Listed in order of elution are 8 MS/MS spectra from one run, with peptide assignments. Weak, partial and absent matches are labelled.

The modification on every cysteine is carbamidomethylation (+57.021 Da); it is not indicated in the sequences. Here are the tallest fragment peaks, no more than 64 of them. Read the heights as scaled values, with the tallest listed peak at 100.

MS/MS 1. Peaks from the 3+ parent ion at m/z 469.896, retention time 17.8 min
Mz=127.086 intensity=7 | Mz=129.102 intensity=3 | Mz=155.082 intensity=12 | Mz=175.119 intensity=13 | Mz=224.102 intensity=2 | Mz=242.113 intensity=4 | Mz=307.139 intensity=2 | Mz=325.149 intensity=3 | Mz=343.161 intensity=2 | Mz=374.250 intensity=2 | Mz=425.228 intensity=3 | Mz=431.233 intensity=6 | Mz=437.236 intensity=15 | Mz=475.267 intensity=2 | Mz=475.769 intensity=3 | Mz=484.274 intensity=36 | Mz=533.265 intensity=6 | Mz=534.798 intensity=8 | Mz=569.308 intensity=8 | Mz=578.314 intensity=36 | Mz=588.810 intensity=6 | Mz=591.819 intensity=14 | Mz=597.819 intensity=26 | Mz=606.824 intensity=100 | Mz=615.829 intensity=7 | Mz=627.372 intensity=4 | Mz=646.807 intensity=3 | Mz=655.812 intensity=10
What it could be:
1. PGSTPS[Phospho]RPSSAKR: doubtful
2. PGSTPSRPSS[Phospho]AKR: doubtful
3. PGSTPSRPS[Phospho]SAKR: doubtful
Explained peaks (top candidate):
m/z 606.824: y(12)-H3PO4^2+
m/z 578.314: y(11)-H3PO4^2+
m/z 484.274: y(9)-H3PO4^2+
m/z 437.236: p-H3PO4^3+
m/z 175.119: y(1)
m/z 155.082: b(2)
m/z 655.812: y(12)^2+
m/z 534.798: y(10)-H3PO4^2+
m/z 127.086: a(2)
m/z 533.265: y(9)^2+
m/z 242.113: b(3)
m/z 325.149: b(4)-H2O
m/z 646.807: y(12)-H2O^2+
m/z 374.250: y(3)
m/z 343.161: b(4)
m/z 224.102: b(3)-H2O

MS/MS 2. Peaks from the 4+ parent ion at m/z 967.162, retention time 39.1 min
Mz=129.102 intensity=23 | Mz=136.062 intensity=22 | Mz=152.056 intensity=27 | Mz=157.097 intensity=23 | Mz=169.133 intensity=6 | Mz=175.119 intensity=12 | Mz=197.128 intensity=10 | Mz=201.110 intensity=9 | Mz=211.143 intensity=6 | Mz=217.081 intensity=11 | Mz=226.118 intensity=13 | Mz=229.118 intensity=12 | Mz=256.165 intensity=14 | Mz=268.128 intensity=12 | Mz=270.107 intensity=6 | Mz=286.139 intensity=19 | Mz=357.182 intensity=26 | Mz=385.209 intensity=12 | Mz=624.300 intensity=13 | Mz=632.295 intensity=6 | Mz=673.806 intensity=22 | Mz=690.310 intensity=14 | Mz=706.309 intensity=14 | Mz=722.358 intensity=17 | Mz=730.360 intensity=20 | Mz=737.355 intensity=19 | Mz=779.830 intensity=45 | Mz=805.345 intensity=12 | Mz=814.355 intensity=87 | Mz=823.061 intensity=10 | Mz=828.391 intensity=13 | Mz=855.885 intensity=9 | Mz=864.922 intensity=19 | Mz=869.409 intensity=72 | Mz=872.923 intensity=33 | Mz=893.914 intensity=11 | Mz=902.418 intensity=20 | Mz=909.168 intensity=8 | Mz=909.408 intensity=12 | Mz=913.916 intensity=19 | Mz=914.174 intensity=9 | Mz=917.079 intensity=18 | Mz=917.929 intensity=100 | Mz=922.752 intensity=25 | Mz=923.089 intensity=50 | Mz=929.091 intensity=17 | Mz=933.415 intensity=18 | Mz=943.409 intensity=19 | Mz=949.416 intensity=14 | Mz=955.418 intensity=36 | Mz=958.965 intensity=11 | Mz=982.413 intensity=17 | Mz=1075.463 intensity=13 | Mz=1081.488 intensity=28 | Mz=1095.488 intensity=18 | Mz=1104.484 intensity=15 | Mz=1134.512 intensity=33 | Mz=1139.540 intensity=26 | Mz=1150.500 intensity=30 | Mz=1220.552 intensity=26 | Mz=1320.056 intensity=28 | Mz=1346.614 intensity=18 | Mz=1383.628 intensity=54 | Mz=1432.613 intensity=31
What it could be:
1. VGVEASEETPQTSSSSARPGT[Phospho]PS[Phospho]DHQSQEASQFER selected as M+2: doubtful
2. VGVEASEETPQTSSSS[Phospho]ARPGTPS[Phospho]DHQSQEASQFER selected as M+2: doubtful
3. VGVEASEETPQTS[Phospho]SSSARPGTPS[Phospho]DHQSQEASQFER selected as M+2: doubtful
4. VGVEASEETPQTSS[Phospho]SSARPGTPS[Phospho]DHQSQEASQFER selected as M+2: doubtful
Explained peaks (top candidate):
m/z 814.355: y(14)-H3PO4^2+
m/z 1432.613: y(26)-H3PO4^2+
m/z 1320.056: y(24)-H3PO4^2+
m/z 1081.488: y(9)
m/z 129.102: a(2)
m/z 157.097: b(2)
m/z 673.806: y(11)^2+
m/z 902.418: b(9)
m/z 286.139: internal GVE
m/z 737.355: y(6)
m/z 1346.614: y(11)
m/z 256.165: b(3)
m/z 226.118: y(3)^2+
m/z 175.119: y(1)
m/z 385.209: b(4)
m/z 268.128: internal GVE-H2O
m/z 893.914: b(18)-NH3^2+

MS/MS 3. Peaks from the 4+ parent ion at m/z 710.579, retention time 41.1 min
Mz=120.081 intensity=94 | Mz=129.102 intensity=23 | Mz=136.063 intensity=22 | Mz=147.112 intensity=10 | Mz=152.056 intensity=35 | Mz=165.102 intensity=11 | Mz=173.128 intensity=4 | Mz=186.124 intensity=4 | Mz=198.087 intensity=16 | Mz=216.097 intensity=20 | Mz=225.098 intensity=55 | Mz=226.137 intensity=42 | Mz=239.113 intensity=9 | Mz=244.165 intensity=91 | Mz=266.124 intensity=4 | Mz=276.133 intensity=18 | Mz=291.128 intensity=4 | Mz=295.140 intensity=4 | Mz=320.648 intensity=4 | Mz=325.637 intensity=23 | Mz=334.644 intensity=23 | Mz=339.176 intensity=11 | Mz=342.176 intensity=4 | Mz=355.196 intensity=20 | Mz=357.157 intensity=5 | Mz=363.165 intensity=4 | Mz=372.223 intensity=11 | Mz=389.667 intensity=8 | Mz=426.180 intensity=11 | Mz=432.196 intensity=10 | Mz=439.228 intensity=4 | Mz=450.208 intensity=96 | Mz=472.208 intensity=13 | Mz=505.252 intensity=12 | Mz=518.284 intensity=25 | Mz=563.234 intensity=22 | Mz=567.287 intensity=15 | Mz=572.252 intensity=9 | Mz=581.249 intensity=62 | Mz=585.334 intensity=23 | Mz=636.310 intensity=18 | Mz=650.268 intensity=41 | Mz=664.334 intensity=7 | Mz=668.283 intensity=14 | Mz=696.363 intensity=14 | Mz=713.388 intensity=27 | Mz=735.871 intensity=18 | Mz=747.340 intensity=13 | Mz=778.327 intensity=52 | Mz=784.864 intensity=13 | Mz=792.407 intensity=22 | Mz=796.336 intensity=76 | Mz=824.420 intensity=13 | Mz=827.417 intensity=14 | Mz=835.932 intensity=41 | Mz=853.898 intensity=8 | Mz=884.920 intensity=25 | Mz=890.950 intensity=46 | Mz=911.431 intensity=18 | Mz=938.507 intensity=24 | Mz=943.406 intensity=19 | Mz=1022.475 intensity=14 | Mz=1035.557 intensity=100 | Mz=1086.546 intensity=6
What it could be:
1. HSPQMSQFQSLTHQS[Phospho]PPQQNVQPK: fairly confident
2. HSPQMSQFQSLT[Phospho]HQSPPQQNVQPK: doubtful
Matched intensity: 80%
Termini: one end was not made by the enzyme
Explained peaks (top candidate):
m/z 1035.557: y(9)
m/z 450.208: b(4)
m/z 120.081: imm(F)
m/z 244.165: y(2)
m/z 796.336: b(7)
m/z 581.249: b(5)
m/z 225.098: b(2)
m/z 778.327: b(7)-H2O
m/z 650.268: b(6)-H2O
m/z 835.932: y(15)-H3PO4^2+
m/z 713.388: y(6)
m/z 518.284: y(9)^2+
m/z 884.920: y(15)^2+
m/z 938.507: y(8)
m/z 129.102: y(1)-H2O
m/z 325.637: b(6)-H2O^2+
m/z 334.644: b(6)^2+
m/z 585.334: y(5)
m/z 563.234: b(5)-H2O
m/z 216.097: internal SQ
m/z 355.196: y(3)-NH3
m/z 943.406: b(8)
m/z 735.871: y(13)-H3PO4^2+
m/z 276.133: internal QF
m/z 198.087: internal SQ-H2O
m/z 567.287: internal PQQNV
m/z 696.363: y(6)-NH3
m/z 668.283: b(6)
m/z 1022.475: y(17)^2+
m/z 784.864: y(13)^2+
m/z 824.420: y(7)-NH3
m/z 472.208: b(8)^2+
m/z 372.223: y(3)
m/z 432.196: b(4)-H2O
m/z 147.112: y(1)
m/z 239.113: internal TH
m/z 572.252: internal PQMSQ
m/z 389.667: b(7)-H2O^2+
m/z 357.157: internal PQM
m/z 439.228: internal SLTH
m/z 266.124: internal HQ
m/z 342.176: internal QNV
m/z 291.128: b(5)^2+
m/z 363.165: internal SQF

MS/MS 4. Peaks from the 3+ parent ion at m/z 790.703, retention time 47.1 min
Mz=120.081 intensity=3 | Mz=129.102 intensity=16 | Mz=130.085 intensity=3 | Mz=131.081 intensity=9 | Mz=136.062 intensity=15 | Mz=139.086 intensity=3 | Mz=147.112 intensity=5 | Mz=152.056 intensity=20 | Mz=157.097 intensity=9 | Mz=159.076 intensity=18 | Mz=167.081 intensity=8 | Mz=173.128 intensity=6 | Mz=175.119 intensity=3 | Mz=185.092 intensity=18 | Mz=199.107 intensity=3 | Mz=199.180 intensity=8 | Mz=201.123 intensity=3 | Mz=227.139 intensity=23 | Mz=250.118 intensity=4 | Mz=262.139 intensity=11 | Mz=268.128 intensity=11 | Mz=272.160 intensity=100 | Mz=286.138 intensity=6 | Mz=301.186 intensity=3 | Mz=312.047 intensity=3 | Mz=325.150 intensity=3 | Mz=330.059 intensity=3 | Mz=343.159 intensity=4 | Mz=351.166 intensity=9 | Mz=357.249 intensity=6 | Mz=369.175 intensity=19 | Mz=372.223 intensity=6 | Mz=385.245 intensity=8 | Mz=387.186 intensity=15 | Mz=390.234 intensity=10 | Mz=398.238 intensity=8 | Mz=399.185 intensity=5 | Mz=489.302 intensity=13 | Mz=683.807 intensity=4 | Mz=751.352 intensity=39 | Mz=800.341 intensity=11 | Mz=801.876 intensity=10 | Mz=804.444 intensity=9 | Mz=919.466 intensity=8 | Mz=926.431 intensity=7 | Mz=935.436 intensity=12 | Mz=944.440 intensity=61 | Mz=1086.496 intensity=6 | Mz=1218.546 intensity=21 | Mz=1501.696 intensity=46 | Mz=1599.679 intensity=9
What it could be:
1. SAIIPSTTPSVDS[Phospho]DDESVVKDK: leaning
2. SAIIPSTTPS[Phospho]VDSDDESVVKDK: doubtful
Explained peaks (top candidate):
m/z 272.160: b(3)
m/z 944.440: y(18)-H3PO4^2+
m/z 1501.696: y(14)-H3PO4
m/z 751.352: y(14)-H3PO4^2+
m/z 1218.546: y(11)-H3PO4
m/z 159.076: b(2)
m/z 185.092: internal PS
m/z 129.102: y(1)-H2O
m/z 387.186: internal PSTT
m/z 489.302: y(4)
m/z 800.341: y(14)^2+
m/z 268.128: internal PST-H2O
m/z 262.139: y(2)
m/z 801.876: y(15)-H3PO4^2+
m/z 390.234: y(3)
m/z 1599.679: y(14)
m/z 131.081: a(2)
m/z 804.444: y(7)
m/z 157.097: internal PS-CO
m/z 919.466: y(8)
m/z 385.245: b(4)
m/z 167.081: internal PS-H2O
m/z 357.249: a(4)
m/z 372.223: y(3)-H2O
m/z 286.138: internal PST
m/z 399.185: internal PSVD
m/z 147.112: y(1)
m/z 130.085: y(1)-NH3
m/z 199.107: internal TP

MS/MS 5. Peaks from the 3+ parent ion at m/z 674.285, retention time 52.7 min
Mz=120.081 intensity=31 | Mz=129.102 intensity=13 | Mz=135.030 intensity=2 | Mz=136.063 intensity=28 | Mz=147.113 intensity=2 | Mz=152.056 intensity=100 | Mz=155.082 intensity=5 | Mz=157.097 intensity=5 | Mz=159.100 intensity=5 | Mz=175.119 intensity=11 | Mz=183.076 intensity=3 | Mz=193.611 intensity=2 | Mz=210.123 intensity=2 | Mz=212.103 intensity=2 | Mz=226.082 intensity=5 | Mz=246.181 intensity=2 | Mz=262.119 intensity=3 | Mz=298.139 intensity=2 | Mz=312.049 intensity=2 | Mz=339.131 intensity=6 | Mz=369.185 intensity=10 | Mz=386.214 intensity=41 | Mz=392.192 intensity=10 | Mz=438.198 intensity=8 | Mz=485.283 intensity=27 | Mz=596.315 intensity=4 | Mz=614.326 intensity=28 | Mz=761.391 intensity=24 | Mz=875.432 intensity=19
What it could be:
1. EASS[Phospho]VSDFNQNFEVPNR selected as M+1: doubtful
2. EASSVS[Phospho]DFNQNFEVPNR selected as M+1: doubtful
3. EAS[Phospho]SVSDFNQNFEVPNR selected as M+1: doubtful
Explained peaks (top candidate):
m/z 386.214: y(3)
m/z 120.081: imm(F)
m/z 614.326: y(5)
m/z 485.283: y(4)
m/z 761.391: y(6)
m/z 875.432: y(7)
m/z 175.119: y(1)
m/z 369.185: y(3)-NH3
m/z 596.315: y(5)-H2O
m/z 262.119: internal FN
m/z 183.076: b(2)-H2O
m/z 193.611: y(3)^2+
m/z 212.103: internal PN

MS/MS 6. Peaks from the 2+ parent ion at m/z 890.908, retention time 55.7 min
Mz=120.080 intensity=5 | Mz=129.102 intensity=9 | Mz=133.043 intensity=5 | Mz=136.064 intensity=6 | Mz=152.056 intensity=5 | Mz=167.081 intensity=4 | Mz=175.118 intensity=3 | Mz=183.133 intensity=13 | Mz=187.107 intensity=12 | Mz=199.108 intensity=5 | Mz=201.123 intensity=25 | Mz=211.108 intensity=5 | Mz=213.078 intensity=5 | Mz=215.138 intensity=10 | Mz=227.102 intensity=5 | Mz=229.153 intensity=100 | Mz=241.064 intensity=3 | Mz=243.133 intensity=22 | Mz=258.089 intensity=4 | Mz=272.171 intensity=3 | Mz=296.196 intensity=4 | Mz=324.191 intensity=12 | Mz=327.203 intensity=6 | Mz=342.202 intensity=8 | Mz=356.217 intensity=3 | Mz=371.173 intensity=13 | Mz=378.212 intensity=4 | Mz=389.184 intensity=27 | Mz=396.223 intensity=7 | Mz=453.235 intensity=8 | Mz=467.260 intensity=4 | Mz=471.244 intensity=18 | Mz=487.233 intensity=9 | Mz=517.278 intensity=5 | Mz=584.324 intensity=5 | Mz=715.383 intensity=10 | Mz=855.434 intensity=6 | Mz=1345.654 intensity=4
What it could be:
1. EVIEIEDAS[Phospho]PTKCPI: confident
Matched intensity: 76%
Termini: one end was not made by the enzyme
Explained peaks:
m/z 229.153: y(2)
m/z 389.184: y(3)
m/z 201.123: a(2)
m/z 243.133: internal IE
m/z 471.244: b(4)
m/z 371.173: y(3)-H2O
m/z 324.191: b(3)-H2O
m/z 215.138: internal IE-CO
m/z 715.383: y(6)
m/z 487.233: internal PTKC
m/z 453.235: b(4)-H2O
m/z 342.202: b(3)
m/z 327.203: internal PTK
m/z 855.434: y(8)-H3PO4
m/z 133.043: imm(C(cam))
m/z 211.108: b(2)-H2O
m/z 517.278: y(4)
m/z 199.108: internal PT
m/z 584.324: b(5)
m/z 258.089: internal CP
m/z 356.217: internal IEI

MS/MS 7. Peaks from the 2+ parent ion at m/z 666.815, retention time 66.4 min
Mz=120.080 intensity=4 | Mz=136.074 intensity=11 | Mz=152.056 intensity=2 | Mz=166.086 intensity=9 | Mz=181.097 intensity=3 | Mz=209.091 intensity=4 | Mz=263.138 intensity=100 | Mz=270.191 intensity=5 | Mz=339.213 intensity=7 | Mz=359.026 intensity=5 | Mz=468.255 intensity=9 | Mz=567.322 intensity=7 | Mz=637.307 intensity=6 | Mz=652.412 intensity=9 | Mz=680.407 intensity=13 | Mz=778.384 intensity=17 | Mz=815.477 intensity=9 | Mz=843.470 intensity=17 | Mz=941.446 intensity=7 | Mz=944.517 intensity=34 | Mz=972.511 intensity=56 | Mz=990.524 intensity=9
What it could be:
1. RLS[Phospho]EVIYEPF: confident
Matched intensity: 76%
Termini: one end was not made by the enzyme
Explained peaks:
m/z 263.138: y(2)
m/z 972.511: b(8)-H3PO4
m/z 843.470: b(7)-H3PO4
m/z 778.384: b(6)
m/z 680.407: b(6)-H3PO4
m/z 136.074: imm(Y)
m/z 166.086: y(1)
m/z 468.255: b(4)-H3PO4
m/z 941.446: b(7)
m/z 339.213: b(3)-H3PO4
m/z 567.322: b(5)-H3PO4
m/z 270.191: b(2)
m/z 120.080: imm(F)

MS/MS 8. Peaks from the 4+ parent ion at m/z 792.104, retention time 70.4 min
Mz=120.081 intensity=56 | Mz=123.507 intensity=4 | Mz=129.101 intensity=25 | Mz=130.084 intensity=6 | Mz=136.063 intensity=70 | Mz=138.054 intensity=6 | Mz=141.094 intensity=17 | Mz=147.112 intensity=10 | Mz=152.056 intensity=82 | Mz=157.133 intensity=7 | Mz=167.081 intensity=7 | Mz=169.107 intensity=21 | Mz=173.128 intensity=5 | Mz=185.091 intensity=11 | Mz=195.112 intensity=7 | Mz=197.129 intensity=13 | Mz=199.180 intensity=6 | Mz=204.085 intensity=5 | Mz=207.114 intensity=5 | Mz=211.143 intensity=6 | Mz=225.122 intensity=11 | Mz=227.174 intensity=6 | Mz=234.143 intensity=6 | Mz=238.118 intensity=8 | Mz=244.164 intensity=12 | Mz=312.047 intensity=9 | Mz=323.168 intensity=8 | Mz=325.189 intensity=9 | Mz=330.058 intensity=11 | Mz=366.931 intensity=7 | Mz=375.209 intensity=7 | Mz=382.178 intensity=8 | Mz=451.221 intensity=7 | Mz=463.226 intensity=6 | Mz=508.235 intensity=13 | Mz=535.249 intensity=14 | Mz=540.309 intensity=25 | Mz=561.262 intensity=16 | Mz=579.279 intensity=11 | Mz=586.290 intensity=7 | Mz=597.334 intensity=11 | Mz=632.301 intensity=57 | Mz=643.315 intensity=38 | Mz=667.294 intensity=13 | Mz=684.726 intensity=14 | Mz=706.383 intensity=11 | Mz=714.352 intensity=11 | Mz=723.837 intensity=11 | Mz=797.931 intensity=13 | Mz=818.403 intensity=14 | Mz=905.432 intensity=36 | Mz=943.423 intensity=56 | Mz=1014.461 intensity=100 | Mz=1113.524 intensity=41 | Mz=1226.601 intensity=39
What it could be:
1. TT[Phospho]PPEAAQNGQS[Phospho]PMAALILVADNAGGSHASK selected as M+1: tentative
2. T[Phospho]T[Phospho]PPEAAQN[Deamidated]GQSPMAALILVADNAGGSHASK: doubtful
3. T[Phospho]TPPEAAQNGQS[Phospho]PMAALILVADNAGGSHASK selected as M+1: doubtful
Explained peaks (top candidate):
m/z 1014.461: y(11)
m/z 943.423: y(10)
m/z 1113.524: y(12)
m/z 1226.601: y(13)
m/z 643.315: y(7)
m/z 129.101: y(1)-H2O
m/z 508.235: b(5)-H3PO4
m/z 797.931: y(17)^2+
m/z 579.279: b(6)-H3PO4
m/z 185.091: b(2)-H3PO4
m/z 714.352: y(8)
m/z 147.112: y(1)
m/z 586.290: y(6)
m/z 234.143: y(2)
m/z 130.084: y(1)-NH3

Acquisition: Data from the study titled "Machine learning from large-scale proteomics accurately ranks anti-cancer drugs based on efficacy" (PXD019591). Sample: Homo sapiens. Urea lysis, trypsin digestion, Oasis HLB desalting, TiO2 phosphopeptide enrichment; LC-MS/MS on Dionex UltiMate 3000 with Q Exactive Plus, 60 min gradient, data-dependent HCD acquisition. Sample conditions: material: cancer cell line. Proteins were proteolysed with trypsin. Acquisition was done on Q Exactive Plus.